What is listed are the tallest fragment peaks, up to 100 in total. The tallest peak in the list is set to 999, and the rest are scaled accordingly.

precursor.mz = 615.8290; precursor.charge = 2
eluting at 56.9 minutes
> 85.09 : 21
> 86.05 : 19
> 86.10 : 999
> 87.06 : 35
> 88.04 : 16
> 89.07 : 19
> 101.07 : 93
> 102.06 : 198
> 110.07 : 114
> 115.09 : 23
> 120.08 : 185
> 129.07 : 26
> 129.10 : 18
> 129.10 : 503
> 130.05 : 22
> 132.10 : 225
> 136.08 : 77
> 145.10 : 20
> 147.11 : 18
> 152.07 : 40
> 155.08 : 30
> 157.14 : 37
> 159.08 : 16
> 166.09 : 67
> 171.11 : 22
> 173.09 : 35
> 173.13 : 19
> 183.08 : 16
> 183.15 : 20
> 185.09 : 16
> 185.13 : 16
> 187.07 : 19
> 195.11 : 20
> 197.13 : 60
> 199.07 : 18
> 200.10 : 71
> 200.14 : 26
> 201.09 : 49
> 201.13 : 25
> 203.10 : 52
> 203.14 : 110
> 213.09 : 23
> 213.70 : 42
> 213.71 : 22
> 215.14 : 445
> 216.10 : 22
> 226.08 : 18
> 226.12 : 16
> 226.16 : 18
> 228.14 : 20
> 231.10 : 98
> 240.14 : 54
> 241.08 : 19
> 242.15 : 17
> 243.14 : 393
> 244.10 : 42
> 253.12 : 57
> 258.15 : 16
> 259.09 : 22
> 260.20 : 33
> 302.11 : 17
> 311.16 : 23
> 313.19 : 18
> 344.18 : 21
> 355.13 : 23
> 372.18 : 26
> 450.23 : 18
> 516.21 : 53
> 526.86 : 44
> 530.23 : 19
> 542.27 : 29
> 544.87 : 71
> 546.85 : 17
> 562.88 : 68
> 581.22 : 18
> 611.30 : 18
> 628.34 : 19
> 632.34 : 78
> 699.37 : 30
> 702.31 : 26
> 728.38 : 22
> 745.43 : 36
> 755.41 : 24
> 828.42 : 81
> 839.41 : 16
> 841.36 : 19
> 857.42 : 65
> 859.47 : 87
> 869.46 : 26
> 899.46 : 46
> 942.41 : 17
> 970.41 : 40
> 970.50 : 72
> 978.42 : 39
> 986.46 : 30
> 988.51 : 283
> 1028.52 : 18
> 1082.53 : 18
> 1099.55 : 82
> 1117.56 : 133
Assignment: IEENLRNTEL
Match confidence: almost certain
Alternatives: none
Formula: C51H87N15O20; Monoisotopic mass: 1229.6252 Da; Mass error: +14.8 ppm; Bonds covered: 9 of 9; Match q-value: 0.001; From protein: Protein TANC1 (TANC1, Q9C0D5); Location: 395-404; Order taken from the database: none
Explained peaks: 86.10 [Imm-L/I], 87.06 [Imm-N], 102.06 [Imm-E], 132.10 [y1], 200.14 [int(NL-CO)], 203.10 [int(TE-CO)], 213.09 [int(TE-H2O)], 215.14 [a2], 216.10 [int(NT)], 226.08 [int(EN-H2O)], 228.14 [int(NL)], 231.10 [int(TE)], 241.08 [int(EE-H2O)], 243.14 [b2], 244.10 [int(EN)], 259.09 [int(EE)], 344.18 [a3], 372.18 [b3], 632.34 [y5], 745.43 [y6], 755.41 [b6], 859.47 [y7], 869.46 [b7], 970.50 [b8], 988.51 [y8], 1082.53 [b9-NH3], 1099.55 [b9], 1117.56 [y9]

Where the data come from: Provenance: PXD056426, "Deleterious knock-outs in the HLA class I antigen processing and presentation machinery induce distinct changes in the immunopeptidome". The sample analysed here came from Homo sapiens. Conditions of this sample: strain: HAP1; material: cultured cells; extract: HLA class I immunopeptides (W6/32 immunoprecipitation). No protease digestion was performed before the peptides were measured. Run on Q Exactive HF, fragmented with HCD.